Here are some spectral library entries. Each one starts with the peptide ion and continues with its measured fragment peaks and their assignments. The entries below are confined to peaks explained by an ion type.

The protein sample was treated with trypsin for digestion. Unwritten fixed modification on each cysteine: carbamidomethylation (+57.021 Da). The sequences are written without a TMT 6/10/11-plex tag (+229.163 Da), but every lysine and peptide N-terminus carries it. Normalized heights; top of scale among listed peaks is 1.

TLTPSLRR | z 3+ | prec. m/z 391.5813
112.087(0.23) = imm. R-NH3;
157.108(0.08) = y1-H2O;
158.092(0.13) = y1-NH3;
175.119(1.00) = y1;
222.656(0.05) = y3^2;
230.170(0.43) = intact tag;
303.222(0.09) = a1;
306.184(0.19) = y5-NH3^2;
313.207(0.06) = y2-H2O;
314.697(0.22) = y5^2;
331.218(0.59) = b1;
365.221(0.05) = y6^2;
416.306(0.17) = a2;
426.291(0.09) = b2-H2O;
427.278(0.08) = y3-NH3;
444.301(0.67) = b2;
454.277(0.07) = PSLR internal;
514.308(0.30) = y4-NH3;
527.338(0.06) = b3-H2O;
531.336(0.06) = y4;
545.349(0.27) = b3;
611.361(0.33) = y5-NH3;
628.389(0.16) = y5;
729.435(0.07) = b5
ID confidence: firm

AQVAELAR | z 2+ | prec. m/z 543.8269
112.087(0.09) = imm. R-NH3;
157.108(0.03) = y1-H2O;
158.092(0.24) = y1-NH3;
175.119(0.90) = y1;
185.128(0.05) = LA internal;
201.087(0.08) = AE internal;
229.129(0.18) = y2-NH3;
230.170(0.73) = intact tag;
246.156(0.09) = y2;
273.212(0.15) = a1;
299.171(0.04) = QVA internal;
301.207(0.23) = b1;
314.171(0.05) = AEL internal;
342.213(0.07) = y3-NH3;
359.239(0.35) = y3;
401.271(0.08) = a2;
429.265(0.43) = b2;
488.280(0.03) = y4;
500.338(0.09) = a3;
528.333(0.44) = b3;
559.318(0.12) = y5;
571.377(0.03) = a4;
599.370(0.48) = b4;
658.388(0.10) = y6;
700.418(0.17) = a5;
728.412(1.00) = b5;
768.437(0.04) = y7-H2O;
769.420(0.06) = y7-NH3;
786.445(0.13) = y7;
813.502(0.04) = a6;
841.496(0.20) = b6
ID confidence: firm